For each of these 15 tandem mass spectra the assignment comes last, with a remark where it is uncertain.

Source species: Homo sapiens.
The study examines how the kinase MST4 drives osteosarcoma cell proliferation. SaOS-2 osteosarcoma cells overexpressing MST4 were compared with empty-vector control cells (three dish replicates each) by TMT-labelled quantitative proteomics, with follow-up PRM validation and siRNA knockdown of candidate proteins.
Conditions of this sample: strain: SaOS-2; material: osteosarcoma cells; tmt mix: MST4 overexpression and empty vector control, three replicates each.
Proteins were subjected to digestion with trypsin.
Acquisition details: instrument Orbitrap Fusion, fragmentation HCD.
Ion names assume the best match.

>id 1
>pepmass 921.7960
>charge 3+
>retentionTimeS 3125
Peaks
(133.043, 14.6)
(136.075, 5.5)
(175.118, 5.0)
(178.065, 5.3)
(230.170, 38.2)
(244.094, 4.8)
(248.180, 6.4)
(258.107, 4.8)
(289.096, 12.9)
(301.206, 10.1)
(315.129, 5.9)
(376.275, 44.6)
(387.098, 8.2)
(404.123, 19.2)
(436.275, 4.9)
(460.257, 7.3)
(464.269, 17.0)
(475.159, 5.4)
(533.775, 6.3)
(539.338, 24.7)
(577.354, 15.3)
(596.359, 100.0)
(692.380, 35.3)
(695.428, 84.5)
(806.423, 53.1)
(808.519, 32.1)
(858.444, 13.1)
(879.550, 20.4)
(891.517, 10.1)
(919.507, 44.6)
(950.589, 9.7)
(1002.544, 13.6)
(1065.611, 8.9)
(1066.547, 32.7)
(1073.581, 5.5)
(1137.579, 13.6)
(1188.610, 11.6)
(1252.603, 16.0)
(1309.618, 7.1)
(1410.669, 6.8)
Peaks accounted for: 596.36 [y3], 695.43 [y4], 806.42 [b5], 376.28 [y1], 919.51 [b6], 230.17 [whole tag], 692.38 [b4], 1066.55 [b7], 539.34 [y2], 879.55 [y6], 404.12 [int C[+57.0215]QD], 464.27 [b2], 1252.60 [b9], 577.35 [b3], 133.04 [imm. C(cam)], 1002.54 [b7-CH4SO], 1137.58 [b8], 289.10 [int C[+57.0215]Q], 1188.61 [b9-CH4SO], 301.21 [b1], 891.52 [a6], 950.59 [y7], 1065.61 [y8], 1309.62 [b10], 1410.67 [b11], 315.13 [int QDA], 136.08 [imm. Y], 1073.58 [b8-CH4SO], 475.16 [int C[+57.0215]QDA], 436.28 [a2], 244.09 [int QD], 258.11 [int DAA]
Likeliest peptide: [+229.1629]-AYIDNLM[+15.9949]ADGTC[+57.0215]QDAAIVGYK[+229.1629] (99%)
PTMs: a TMT 6/10/11-plex tag on the N-terminus, oxidation on M7, carbamidomethylation on C12 and a TMT 6/10/11-plex tag on K21; Theoretical neutral mass: 2762.3661 Da; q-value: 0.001; Observed mass: 2762.366 Da

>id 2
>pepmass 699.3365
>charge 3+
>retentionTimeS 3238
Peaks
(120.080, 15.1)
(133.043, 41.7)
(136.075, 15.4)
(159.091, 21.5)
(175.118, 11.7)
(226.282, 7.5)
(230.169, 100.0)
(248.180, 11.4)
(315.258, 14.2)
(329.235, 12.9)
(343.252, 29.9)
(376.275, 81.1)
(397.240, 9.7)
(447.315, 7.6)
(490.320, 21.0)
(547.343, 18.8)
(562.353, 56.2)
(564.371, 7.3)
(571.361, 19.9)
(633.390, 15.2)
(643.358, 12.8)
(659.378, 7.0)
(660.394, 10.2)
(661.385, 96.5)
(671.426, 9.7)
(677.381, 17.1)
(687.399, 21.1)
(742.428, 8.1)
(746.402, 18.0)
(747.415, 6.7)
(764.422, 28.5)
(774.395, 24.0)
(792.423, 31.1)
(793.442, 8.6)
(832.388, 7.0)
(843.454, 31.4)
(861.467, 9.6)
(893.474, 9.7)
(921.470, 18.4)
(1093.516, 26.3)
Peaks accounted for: no assignments
Likeliest peptide: none found
Observed mass: 2094.988 Da

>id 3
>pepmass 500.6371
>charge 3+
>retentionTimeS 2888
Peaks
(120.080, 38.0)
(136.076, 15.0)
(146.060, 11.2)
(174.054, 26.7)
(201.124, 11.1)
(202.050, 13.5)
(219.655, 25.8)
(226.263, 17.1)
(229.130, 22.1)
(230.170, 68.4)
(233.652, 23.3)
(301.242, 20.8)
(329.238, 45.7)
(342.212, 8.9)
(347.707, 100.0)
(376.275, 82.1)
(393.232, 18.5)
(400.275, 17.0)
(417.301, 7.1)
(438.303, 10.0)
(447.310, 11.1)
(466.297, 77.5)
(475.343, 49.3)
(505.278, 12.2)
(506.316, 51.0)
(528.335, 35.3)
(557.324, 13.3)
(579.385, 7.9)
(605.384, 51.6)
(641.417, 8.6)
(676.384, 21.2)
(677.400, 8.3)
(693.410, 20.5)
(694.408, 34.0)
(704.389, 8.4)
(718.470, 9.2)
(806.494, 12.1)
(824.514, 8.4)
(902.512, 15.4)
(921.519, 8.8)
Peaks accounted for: 347.71 [b4++], 376.28 [y1], 466.30 [b2], 230.17 [whole tag], 475.34 [y2], 329.24 [b1], 694.41 [b4], 233.65 [b2++], 676.38 [y3-NH3], 301.24 [a1], 693.41 [y3], 806.49 [y4], 438.30 [a2], 921.52 [y5], 579.39 [b3]
Likeliest peptide: [+229.1629]-VHLDLW[+31.9898]VK[+229.1629] (90%)
PTMs: a TMT 6/10/11-plex tag on the N-terminus, dioxidation on W6 and a TMT 6/10/11-plex tag on K8; Theoretical neutral mass: 1498.8913 Da; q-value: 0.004; Observed mass: 1498.889 Da

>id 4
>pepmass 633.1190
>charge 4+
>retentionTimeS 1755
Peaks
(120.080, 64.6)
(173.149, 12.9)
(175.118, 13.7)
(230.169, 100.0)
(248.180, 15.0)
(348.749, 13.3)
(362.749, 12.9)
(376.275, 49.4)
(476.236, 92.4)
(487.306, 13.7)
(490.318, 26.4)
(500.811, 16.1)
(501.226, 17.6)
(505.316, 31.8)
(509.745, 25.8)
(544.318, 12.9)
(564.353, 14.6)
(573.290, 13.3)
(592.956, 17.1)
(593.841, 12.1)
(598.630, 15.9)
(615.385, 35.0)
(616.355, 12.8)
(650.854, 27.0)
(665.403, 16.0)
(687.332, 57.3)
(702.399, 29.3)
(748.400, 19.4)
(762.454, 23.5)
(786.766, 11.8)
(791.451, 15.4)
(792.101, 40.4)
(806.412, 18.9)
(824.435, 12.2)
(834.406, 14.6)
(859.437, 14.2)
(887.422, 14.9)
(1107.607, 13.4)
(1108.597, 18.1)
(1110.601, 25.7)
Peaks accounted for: 230.17 [whole tag], 120.08 [imm. F], 376.28 [y1], 615.39 [y7++], 702.40 [y4], 650.85 [b7++], 490.32 [y2], 500.81 [b4++], 362.75 [b2++]
Likeliest peptide: [+229.1629]-K[+229.1629]HFEANN[+0.9840]GK[+229.1629]LPDNK[+229.1629] (65%); alternatively [+229.1629]-K[+229.1629]HFEAN[+0.9840]NGK[+229.1629]LPDNK[+229.1629] (20%)
The site of the modification is ambiguous.
Observed mass: 2528.447 Da

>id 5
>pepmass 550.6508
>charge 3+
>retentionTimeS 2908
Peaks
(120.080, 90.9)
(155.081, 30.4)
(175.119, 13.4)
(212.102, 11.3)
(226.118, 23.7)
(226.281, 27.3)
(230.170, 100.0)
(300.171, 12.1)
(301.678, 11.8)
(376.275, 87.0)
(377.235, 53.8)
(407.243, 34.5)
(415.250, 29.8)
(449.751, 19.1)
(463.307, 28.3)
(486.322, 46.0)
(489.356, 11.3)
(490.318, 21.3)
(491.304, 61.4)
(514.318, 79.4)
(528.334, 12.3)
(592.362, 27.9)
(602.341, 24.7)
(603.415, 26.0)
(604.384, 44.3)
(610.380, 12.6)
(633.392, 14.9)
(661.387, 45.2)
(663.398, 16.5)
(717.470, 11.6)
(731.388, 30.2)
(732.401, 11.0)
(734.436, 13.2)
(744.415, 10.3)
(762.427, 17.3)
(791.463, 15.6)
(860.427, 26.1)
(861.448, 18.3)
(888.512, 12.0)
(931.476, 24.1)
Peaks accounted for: no assignments
Likeliest peptide: not identified
Observed mass: 1648.931 Da

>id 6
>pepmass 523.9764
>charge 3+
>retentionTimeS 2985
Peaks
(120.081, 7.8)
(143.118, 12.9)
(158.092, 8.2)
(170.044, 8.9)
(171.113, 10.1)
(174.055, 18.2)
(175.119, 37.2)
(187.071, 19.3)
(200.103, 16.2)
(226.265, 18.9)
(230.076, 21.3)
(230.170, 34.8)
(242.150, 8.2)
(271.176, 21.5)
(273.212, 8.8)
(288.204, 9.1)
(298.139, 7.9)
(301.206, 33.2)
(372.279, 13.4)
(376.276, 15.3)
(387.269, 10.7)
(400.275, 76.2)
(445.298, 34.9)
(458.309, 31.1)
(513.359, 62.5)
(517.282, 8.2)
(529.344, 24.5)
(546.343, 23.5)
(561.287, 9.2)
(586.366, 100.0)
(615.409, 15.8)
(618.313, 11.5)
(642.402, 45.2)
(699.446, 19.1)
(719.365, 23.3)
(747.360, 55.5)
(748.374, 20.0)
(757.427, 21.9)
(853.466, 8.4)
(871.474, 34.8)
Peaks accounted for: 586.37 [y6], 400.28 [b2], 513.36 [b3], 642.40 [b4], 175.12 [y1], 871.47 [b6], 230.17 [whole tag], 301.21 [b1], 458.31 [y4], 529.34 [y5], 757.43 [b5], 271.18 [y2-NH3], 230.08 [int N[+0.9840]N], 699.45 [y7], 200.10 [int GAA], 372.28 [a2], 143.12 [int LG-CO], 387.27 [y3], 171.11 [int LG], 288.20 [y2], 273.21 [a1], 853.47 [b6-H2O], 158.09 [y1-NH3], 242.15 [int LGA]
Likeliest peptide: [+229.1629]-AVLEN[+0.9840]NLGAAVLR (95%); alternatively [+229.1629]-AVLENN[+0.9840]LGAAVLR (5%)
The site of the modification is ambiguous.
PTMs: a TMT 6/10/11-plex tag on the N-terminus and deamidation on N5; Theoretical neutral mass: 1568.9089 Da; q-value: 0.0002; Observed mass: 1568.907 Da

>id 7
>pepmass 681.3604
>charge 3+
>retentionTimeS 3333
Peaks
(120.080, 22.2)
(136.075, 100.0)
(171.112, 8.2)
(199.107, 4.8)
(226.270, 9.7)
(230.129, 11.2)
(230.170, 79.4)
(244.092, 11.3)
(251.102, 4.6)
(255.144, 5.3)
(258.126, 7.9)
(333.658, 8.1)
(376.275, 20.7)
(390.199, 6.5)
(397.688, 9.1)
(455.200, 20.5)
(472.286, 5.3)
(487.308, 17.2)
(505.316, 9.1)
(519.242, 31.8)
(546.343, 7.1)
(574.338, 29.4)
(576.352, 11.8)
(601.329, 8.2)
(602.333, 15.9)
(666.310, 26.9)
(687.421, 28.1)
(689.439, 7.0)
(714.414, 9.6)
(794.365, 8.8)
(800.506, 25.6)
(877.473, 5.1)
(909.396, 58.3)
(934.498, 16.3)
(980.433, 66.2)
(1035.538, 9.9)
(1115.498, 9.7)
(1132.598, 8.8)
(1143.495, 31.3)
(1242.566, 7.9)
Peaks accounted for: 136.08 [imm. Y], 230.17 [whole tag], 980.43 [b6], 909.40 [b5], 519.24 [b2], 1143.50 [b7], 574.34 [y3], 687.42 [y4], 666.31 [b3], 800.51 [y5], 120.08 [imm. F], 376.28 [y1], 487.31 [y2-H2O], 244.09 [int QD], 1115.50 [a7], 505.32 [y2], 794.37 [b4], 1242.57 [b8], 390.20 [b1]
Likeliest peptide: [+229.1629]-C[+57.0215]EFQDAYVLLS[-18.0106]EK[+229.1629] (80%); alternatively [+229.1629]-C[+57.0215]EFQDAYVLLSE[-18.0106]K[+229.1629] (10%)
The site of the modification is ambiguous.
Observed mass: 2041.059 Da

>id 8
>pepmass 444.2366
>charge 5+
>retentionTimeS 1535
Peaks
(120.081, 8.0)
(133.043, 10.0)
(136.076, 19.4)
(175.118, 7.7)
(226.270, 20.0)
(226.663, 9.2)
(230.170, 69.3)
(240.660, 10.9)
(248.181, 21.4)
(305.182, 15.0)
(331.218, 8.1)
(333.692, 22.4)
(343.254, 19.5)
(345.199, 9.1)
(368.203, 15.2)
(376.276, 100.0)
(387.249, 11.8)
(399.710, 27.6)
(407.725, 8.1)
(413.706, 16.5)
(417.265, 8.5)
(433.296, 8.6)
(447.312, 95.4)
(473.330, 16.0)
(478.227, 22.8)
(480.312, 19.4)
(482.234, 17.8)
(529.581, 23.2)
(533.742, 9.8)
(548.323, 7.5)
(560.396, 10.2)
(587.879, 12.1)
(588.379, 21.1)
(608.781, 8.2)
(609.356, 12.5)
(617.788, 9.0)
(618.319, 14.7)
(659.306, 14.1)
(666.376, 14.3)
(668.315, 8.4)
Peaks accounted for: 376.28 [y1], 447.31 [y2], 230.17 [whole tag], 529.58 [b12+++], 478.23 [b6++], 333.69 [b4++], 343.25 [b1], 480.31 [b2], 413.71 [b5++], 305.18 [b3++], 666.38 [b4], 659.31 [b10-H2O++], 609.36 [b3], 240.66 [b2++], 560.40 [y3], 133.04 [imm. C(cam)], 533.74 [b7++], 617.79 [b9++], 668.32 [b10++], 608.78 [b9-H2O++]
Likeliest peptide: [+229.1629]-IHEGC[+57.0215]EE[-18.0106]PATHNALAK[+229.1629] (70%); alternatively [+229.1629]-IHEGC[+57.0215]E[-18.0106]EPATHNALAK[+229.1629] (10%); alternatively [+229.1629]-IHEGC[+57.0215]EEPAT[-18.0106]HNALAK[+229.1629] (5%)
The site of the modification is ambiguous.
Observed mass: 2216.147 Da

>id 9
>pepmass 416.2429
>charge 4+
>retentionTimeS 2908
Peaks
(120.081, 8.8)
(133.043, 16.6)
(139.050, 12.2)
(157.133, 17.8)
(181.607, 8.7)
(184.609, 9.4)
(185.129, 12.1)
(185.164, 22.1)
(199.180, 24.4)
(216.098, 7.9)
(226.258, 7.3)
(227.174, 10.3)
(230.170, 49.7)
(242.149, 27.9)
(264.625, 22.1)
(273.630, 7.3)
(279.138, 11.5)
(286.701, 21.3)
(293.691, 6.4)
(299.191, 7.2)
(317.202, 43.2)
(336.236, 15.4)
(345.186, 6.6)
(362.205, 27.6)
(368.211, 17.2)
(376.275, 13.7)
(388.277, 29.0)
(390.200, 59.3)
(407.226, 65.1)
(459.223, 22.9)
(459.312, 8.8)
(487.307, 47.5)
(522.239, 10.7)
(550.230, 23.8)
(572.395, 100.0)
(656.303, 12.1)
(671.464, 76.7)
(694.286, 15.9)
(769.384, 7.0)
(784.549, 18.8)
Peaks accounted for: 572.40 [y3], 671.46 [y4], 390.20 [b1], 230.17 [whole tag], 242.15 [int GAI], 362.21 [a1], 199.18 [int II-CO], 550.23 [b2], 286.70 [y3++], 784.55 [y5], 157.13 [int AI-CO], 133.04 [imm. C(cam)], 694.29 [b4], 336.24 [y4++], 376.28 [y1], 185.13 [int AI], 522.24 [a2], 227.17 [int II], 459.31 [y2], 216.10 [int SGA]
Likeliest peptide: [+229.1629]-C[+57.0215]C[+57.0215]SGAIIVLT[-18.0106]K[+229.1629] (90%)
PTMs: a TMT 6/10/11-plex tag on the N-terminus, carbamidomethylation on C1, carbamidomethylation on C2, dehydration on T10 and a TMT 6/10/11-plex tag on K11; Theoretical neutral mass: 1660.9410 Da; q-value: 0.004; Observed mass: 1660.942 Da

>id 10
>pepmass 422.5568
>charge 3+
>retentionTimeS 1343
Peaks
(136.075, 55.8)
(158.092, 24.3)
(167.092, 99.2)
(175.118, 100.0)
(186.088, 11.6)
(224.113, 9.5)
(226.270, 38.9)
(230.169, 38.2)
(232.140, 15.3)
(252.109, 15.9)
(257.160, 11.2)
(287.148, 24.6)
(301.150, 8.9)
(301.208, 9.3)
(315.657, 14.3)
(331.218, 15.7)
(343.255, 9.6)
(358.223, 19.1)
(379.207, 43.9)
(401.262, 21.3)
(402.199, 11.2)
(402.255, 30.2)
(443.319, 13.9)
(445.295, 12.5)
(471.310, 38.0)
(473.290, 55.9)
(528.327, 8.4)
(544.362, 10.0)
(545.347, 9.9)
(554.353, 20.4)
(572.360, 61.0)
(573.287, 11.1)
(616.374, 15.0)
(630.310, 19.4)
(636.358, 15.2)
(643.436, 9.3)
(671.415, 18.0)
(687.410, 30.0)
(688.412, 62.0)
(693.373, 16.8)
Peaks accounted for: 175.12 [y1], 473.29 [b3], 136.08 [imm. Y], 379.21 [y3], 230.17 [whole tag], 402.26 [b2], 287.15 [y4++], 158.09 [y1-NH3], 630.31 [y5], 693.37 [b5], 252.11 [int GH[+57.0215]], 331.22 [b1], 232.14 [y2], 636.36 [b4], 315.66 [y5++], 445.30 [a3], 573.29 [y4], 224.11 [int GH[+57.0215]-CO]
Likeliest peptide: [+229.1629]-TAAYGH[+57.0215]FGR (90%)
PTMs: a TMT 6/10/11-plex tag on the N-terminus and carbamidomethylation on H6; Theoretical neutral mass: 1264.6516 Da; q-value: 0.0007; Observed mass: 1264.649 Da

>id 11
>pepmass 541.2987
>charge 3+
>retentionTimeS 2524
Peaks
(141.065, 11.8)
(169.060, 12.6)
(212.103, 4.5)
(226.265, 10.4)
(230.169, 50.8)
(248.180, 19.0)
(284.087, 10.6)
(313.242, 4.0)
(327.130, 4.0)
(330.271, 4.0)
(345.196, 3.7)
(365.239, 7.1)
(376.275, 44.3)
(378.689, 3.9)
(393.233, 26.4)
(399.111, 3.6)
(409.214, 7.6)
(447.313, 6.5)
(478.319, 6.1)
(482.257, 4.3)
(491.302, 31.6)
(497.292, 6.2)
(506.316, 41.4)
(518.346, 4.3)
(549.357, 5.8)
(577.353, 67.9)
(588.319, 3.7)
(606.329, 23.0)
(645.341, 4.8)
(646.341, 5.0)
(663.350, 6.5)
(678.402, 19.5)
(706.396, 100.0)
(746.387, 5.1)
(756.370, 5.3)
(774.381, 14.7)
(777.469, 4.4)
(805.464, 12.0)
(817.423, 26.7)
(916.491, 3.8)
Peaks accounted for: 706.40 [b4], 577.35 [b3], 230.17 [whole tag], 376.28 [y1], 506.32 [b2], 491.30 [y2], 817.42 [y6], 393.23 [b1], 606.33 [y3], 678.40 [a4], 805.46 [b5], 141.07 [int T[-18.0106]G], 409.21 [y6++], 365.24 [a1], 663.35 [y4], 478.32 [a2], 549.36 [a3], 746.39 [y5], 645.34 [y4-H2O], 212.10 [int AT[-18.0106]G], 777.47 [a5], 327.13 [int AT[-18.0106]GD], 916.49 [y7], 588.32 [y3-H2O]
Likeliest peptide: [+229.1629]-YLAEVAT[-18.0106]GDDK[+229.1629] (90%)
PTMs: a TMT 6/10/11-plex tag on the N-terminus, dehydration on T7 and a TMT 6/10/11-plex tag on K11; Theoretical neutral mass: 1620.8765 Da; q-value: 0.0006; Observed mass: 1620.874 Da

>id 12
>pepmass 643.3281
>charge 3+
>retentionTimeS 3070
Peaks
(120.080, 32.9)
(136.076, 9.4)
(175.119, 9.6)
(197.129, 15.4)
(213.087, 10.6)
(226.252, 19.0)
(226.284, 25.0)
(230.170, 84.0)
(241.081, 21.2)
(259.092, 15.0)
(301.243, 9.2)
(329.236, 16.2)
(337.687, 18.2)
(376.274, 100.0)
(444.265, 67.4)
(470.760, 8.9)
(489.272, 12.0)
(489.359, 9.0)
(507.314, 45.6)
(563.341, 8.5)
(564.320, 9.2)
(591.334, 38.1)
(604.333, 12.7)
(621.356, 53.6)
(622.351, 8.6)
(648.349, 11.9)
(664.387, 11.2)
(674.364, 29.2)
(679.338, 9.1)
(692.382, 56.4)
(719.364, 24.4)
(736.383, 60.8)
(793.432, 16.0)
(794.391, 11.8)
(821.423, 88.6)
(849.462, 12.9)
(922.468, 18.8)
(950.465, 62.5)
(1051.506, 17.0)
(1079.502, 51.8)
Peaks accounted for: 376.27 [y1], 821.42 [b5], 230.17 [whole tag], 444.27 [b2], 950.47 [b6], 736.38 [y4], 692.38 [b4], 621.36 [y3], 1079.50 [b7], 507.31 [y2], 591.33 [b3], 120.08 [imm. F], 674.36 [b4-H2O], 719.36 [y4-NH3], 241.08 [int EE-H2O], 922.47 [a6], 1051.51 [a7], 329.24 [b1], 259.09 [int EE], 849.46 [y5], 604.33 [y3-NH3], 664.39 [a4], 301.24 [a1], 563.34 [a3]
Likeliest peptide: [+229.1629]-VDFTEEEIN[+0.9840]NMK[+229.1629] (95%)
PTMs: a TMT 6/10/11-plex tag on the N-terminus, deamidation on N9 and a TMT 6/10/11-plex tag on K12; Theoretical neutral mass: 1926.9650 Da; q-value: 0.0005; Observed mass: 1926.962 Da

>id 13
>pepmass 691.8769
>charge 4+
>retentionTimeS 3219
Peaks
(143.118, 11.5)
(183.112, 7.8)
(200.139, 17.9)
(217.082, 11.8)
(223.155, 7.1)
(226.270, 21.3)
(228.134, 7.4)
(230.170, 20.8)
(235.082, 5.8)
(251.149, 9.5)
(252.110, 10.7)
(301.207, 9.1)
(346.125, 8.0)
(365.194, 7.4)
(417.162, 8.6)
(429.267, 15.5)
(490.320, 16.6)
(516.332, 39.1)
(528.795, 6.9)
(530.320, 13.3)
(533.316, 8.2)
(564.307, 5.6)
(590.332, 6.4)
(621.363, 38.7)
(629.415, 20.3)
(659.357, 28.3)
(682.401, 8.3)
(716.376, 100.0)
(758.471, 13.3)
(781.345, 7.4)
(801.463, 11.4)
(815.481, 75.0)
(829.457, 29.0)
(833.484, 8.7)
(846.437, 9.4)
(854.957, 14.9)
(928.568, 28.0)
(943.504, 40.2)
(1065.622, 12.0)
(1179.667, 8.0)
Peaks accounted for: 716.38 [b5], 815.48 [y6], 943.50 [b7], 516.33 [y3], 829.46 [b6], 659.36 [b4], 928.57 [y7], 230.17 [whole tag], 629.42 [y4], 200.14 [int IN-CO], 429.27 [b2], 854.96 [y14++], 758.47 [y5], 530.32 [b3], 1065.62 [y8], 217.08 [int SE], 801.46 [a6], 252.11 [int NH], 251.15 [int HL], 846.44 [y14-NH3++], 301.21 [b1], 417.16 [int SEEA], 682.40 [y11++], 533.32 [y8++], 1179.67 [y9], 346.13 [int SEE], 228.13 [int IN], 365.19 [int LNH], 223.16 [int HL-CO], 590.33 [y9++]
Likeliest peptide: [+229.1629]-AQTEGINISEEALNHLGEIGT[-18.0106]K[+229.1629] (90%)
PTMs: a TMT 6/10/11-plex tag on the N-terminus, dehydration on T21 and a TMT 6/10/11-plex tag on K22; Theoretical neutral mass: 2763.4809 Da; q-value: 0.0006; Observed mass: 2763.478 Da

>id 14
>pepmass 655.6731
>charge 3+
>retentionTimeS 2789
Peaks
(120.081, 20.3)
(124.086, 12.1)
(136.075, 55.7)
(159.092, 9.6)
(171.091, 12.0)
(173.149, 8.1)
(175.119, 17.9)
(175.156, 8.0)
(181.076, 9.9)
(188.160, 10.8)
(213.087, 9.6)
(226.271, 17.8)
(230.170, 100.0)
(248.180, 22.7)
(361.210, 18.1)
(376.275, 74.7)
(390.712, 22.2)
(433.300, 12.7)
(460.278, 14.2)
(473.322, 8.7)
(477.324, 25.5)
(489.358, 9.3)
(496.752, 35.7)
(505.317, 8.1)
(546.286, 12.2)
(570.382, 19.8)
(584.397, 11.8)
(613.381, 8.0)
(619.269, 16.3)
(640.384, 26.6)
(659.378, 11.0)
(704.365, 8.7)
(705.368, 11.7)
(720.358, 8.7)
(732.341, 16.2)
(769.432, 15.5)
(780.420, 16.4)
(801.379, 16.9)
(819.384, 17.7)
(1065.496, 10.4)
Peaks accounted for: 230.17 [whole tag], 376.28 [y1], 136.08 [imm. Y], 640.38 [y3], 477.32 [y2], 819.38 [b6], 801.38 [b6-H2O], 619.27 [b4], 769.43 [y4], 1065.50 [b8-H2O]
Likeliest peptide: [+229.1629]-GC[+57.0215]N[+0.9840]GLSYTLEYTK[+229.1629] (95%)
PTMs: a TMT 6/10/11-plex tag on the N-terminus, carbamidomethylation on C2, deamidation on N3 and a TMT 6/10/11-plex tag on K13; Theoretical neutral mass: 1963.9967 Da; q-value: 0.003; Observed mass: 1963.997 Da

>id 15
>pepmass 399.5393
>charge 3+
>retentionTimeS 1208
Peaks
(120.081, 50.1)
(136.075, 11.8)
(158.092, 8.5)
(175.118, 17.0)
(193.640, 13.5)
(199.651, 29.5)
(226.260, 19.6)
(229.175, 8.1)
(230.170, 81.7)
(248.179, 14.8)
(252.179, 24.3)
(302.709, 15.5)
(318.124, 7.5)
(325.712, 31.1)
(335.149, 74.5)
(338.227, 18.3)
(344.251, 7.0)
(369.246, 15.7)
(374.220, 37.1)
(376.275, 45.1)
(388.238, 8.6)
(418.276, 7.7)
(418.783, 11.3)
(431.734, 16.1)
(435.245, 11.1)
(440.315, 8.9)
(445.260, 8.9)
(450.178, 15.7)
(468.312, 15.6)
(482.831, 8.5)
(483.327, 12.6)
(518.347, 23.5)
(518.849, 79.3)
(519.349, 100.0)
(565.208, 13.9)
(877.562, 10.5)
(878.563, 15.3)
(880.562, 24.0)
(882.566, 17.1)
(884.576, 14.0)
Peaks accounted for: 230.17 [whole tag], 335.15 [y2], 120.08 [imm. F], 374.22 [b4++], 175.12 [y1], 431.73 [b5++], 450.18 [y3], 468.31 [b2-NH3], 565.21 [y4], 193.64 [b1++], 158.09 [y1-NH3], 318.12 [y2-NH3]
Likeliest peptide: [+229.1629]-RVFN[+0.9840]DC[+57.0215]R (99%)
PTMs: a TMT 6/10/11-plex tag on the N-terminus, deamidation on N4 and carbamidomethylation on C6; Theoretical neutral mass: 1195.5971 Da; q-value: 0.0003; Observed mass: 1195.596 Da